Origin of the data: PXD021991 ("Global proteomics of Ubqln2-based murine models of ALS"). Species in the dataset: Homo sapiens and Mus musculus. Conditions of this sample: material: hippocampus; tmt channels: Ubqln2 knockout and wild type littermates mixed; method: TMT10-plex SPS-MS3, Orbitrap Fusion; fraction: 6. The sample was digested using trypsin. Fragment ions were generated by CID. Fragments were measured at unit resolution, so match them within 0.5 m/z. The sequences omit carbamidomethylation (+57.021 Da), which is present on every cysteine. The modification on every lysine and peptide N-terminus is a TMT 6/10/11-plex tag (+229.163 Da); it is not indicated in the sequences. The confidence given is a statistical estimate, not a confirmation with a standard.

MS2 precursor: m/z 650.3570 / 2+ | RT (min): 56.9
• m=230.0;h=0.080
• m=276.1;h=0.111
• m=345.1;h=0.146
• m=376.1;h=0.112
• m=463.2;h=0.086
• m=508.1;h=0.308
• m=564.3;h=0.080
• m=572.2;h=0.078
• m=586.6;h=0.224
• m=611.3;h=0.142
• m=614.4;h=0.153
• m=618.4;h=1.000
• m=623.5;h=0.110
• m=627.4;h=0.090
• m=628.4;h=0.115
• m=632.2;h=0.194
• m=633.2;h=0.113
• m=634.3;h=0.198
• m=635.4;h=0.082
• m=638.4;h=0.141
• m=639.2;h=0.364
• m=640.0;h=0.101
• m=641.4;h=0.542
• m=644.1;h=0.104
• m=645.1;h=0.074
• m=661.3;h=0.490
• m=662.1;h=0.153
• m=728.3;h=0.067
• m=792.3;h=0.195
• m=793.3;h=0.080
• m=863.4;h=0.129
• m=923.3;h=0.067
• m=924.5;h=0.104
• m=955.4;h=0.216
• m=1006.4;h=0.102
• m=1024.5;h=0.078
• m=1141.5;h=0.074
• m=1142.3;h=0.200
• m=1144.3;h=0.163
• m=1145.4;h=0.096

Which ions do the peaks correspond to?
376.1 = y1, 463.2 = y2, 564.3 = y3, 661.3 = y4, 792.3 = y5, 955.4 = y6, 345.1 = b1, 508.1 = b2, 639.2 = b3, 611.3 = a3, 641.4 = precursor-18(2+), 640.0 = b3 13C, 662.1 = y4 13C, 793.3 = y5 13C

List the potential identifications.
DYMPTSK, almost certain

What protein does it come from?
Telomerase-binding protein EST1A (Smg6, P61406, Mus musculus), residues 1369 to 1375.